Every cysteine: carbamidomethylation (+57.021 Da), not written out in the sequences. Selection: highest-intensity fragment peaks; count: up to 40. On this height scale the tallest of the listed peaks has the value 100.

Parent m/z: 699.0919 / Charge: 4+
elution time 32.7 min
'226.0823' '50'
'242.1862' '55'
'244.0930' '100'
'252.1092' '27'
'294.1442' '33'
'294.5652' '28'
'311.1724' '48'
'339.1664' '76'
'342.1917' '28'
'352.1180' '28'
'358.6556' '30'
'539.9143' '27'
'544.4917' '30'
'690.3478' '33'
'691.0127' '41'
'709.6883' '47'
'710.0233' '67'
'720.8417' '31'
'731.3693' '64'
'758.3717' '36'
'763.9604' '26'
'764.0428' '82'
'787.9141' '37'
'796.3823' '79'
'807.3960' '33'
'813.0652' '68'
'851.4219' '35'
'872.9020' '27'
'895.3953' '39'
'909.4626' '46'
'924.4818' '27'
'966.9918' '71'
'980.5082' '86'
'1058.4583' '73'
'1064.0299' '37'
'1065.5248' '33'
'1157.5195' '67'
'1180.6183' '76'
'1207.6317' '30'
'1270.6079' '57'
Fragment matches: 796.38 -> y6, 909.46 -> y7 +L, 980.51 -> y8 +A, 1180.62 -> y10 +SI, 731.37 -> y13^2 +GSH, 787.91 -> y14^2 +L, 966.99 -> y18^2, 1064.03 -> y20^2 +GH, 709.69 -> y20^3, 764.04 -> y21^3 +Y, 813.07 -> y22^3 +F, 244.09 -> b2 +EN, 226.08 -> b2-H2O, 339.17 -> b3-H2O, 710.02 -> y20^3 M+1
Proposed peptides:
1) ENIFYGHSGDVLGSHSIALYNEKDK (90%)
Modifications: none
Intensity explained: 52%
Bond coverage: 11 of 24
Protein: Beta-lactamase (Fjoh_2105, A5FI36)
Organism: Flavobacterium johnsoniae

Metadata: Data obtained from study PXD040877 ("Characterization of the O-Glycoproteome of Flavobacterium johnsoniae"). The sample was obtained from Flavobacterium johnsoniae UW101. Experimental condition: strain: UW101; extract: SDS-PAGE gel bands, trypsin digest. Peptides were generated by digestion with trypsin. The measurements were made on Orbitrap Fusion Lumos.